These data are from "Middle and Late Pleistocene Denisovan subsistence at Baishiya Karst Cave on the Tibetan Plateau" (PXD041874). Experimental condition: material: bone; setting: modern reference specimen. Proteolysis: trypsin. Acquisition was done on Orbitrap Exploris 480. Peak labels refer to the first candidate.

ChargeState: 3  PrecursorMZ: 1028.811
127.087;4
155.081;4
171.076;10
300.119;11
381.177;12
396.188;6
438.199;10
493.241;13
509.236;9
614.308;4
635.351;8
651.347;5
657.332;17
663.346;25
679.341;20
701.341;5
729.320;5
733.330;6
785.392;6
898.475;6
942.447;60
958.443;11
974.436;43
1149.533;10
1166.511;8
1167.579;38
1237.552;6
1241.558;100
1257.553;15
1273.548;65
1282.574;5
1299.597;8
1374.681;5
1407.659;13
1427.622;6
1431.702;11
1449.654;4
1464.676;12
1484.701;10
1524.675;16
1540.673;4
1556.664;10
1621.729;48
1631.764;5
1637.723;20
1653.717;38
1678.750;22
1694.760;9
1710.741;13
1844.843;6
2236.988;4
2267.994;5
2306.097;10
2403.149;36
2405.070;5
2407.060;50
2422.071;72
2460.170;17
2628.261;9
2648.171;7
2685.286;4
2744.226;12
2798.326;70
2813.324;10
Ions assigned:
  614.308 y6
  701.341 y7 +S
  942.447 y10 +P[+15.9949]GA
  1241.558 y13 +P[+15.9949]GE
  1427.622 y15 +GE
  1540.673 y16 +P[+15.9949]
  1653.717 y17 +P[+15.9949]
  1710.741 y18 +G
  2267.994 y23
  2422.071 y25 +PG
  2744.226 y29
  663.346 b8
  1374.681 b15
  1431.702 b16 +G
  635.351 a8
  300.119 internal P[+15.9949]GE
  493.241 internal P[+15.9949]GPPGA
Candidate: GLP[+15.9949]GPPGAPGPQGFQGP[+15.9949]P[+15.9949]GEP[+15.9949]GEP[+15.9949]GASGPMGPR - 0.20 / GLPGPP[+15.9949]GAPGPQGFQGP[+15.9949]P[+15.9949]GEP[+15.9949]GEP[+15.9949]GASGPMGPR - 0.15
These differ only in where the modification sits.
Precursor neutral mass: 3083.411 Da